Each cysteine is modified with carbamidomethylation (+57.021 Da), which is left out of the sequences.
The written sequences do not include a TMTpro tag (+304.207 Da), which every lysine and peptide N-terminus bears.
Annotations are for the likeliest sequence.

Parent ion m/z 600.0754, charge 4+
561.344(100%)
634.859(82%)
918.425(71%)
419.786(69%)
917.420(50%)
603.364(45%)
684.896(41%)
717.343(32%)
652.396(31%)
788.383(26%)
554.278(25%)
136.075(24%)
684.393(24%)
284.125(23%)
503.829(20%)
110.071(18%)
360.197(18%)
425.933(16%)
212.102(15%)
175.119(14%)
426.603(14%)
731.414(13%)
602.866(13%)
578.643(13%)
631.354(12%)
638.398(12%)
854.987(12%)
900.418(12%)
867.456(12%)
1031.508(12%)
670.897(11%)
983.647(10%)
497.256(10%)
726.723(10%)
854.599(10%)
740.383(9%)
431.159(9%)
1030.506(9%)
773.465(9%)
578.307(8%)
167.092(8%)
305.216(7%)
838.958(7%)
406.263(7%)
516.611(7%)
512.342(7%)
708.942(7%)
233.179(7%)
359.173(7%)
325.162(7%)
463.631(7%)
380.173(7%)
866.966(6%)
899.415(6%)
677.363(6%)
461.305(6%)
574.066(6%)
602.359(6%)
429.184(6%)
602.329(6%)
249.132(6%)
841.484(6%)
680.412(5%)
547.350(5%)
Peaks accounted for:
ion	m/z
b5(2+)	561.34
b6(2+)	634.86
b2(2+)	419.79
y8	917.42
y6	717.34
y7	788.38
y5	554.28
imm Y	136.08
b7(2+)	684.39
internal-PAD	284.13
b4(2+)	503.83
imm H	110.07
y3	360.20
y1	175.12
y4	497.26
internal-PADM[Oxidation]	431.16
y9	1030.51
whole tag	305.22
b1	406.26
y6(2+)	359.17
y8-H2O	899.42
internal-AYGH	429.18
y4(2+)	249.13
First choice: TKPADM[Oxidation]VIEAYGHGQR
Confidence in the match: firm
Matched intensity: 53% | From protein: Pyridoxal phosphate homeostasis protein (PLPBP, O94903) | Position in protein: 48-63 | Species: Homo sapiens | Measured neutral mass: 2396.272 Da | Residues whose order the peaks leave open: P3-A4, G14-Q15

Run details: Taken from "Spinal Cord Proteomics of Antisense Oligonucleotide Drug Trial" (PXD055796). The material is from Homo sapiens. Sample details: run type: fraction series; material: spinal cord tissue; extract: high-pH reversed-phase peptide fraction; fraction: 87. The protease here was trypsin. Instrument and fragmentation method: Orbitrap Astral, HCD.